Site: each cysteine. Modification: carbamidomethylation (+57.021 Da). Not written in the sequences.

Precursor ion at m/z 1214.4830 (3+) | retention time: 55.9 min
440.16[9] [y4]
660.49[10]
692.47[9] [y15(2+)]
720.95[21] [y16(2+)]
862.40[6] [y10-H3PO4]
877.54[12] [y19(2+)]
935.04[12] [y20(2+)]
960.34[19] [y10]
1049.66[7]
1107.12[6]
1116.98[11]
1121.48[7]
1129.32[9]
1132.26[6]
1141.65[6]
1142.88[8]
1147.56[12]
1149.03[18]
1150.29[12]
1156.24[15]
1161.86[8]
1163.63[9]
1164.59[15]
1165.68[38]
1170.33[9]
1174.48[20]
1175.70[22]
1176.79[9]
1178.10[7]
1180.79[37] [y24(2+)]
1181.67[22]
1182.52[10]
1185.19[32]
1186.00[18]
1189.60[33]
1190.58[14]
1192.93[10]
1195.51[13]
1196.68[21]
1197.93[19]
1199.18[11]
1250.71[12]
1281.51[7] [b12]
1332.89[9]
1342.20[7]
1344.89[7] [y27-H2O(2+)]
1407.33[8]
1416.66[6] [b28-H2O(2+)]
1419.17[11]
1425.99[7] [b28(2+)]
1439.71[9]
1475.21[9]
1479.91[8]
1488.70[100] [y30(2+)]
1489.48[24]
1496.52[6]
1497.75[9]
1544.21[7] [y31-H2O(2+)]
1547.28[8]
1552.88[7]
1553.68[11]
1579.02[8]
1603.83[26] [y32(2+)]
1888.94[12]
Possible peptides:
1. NSAYTEPGDSCVDM(+15.99)ETDPSEGPGPGDPAGGGT(+79.97)PPAR | 90%
Modifications: oxidation on M14 and phosphorylation on T32
Precursor mass error: +0.8 ppm
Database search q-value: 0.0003
Protein: Voltage-dependent L-type calcium channel subunit beta-1 (Cacnb1, Q8R3Z5)
Protein positions: 509-544
Organism: Mus musculus
Measured neutral mass: 3640.427 Da
Order not fixed by the main ion series: N1-Y4, T5-E6, P7-V12, D13-T16, P18-E20, P22-D26, P27-A28, G29-T32, P33-R36

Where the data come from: The sample analysed here came from Mus musculus. enzyme=trypsin. The mass spectrometer used was LTQ Orbitrap Elite, with CID as the fragmentation method. MS2 resolution: low (0.5 m/z tolerance).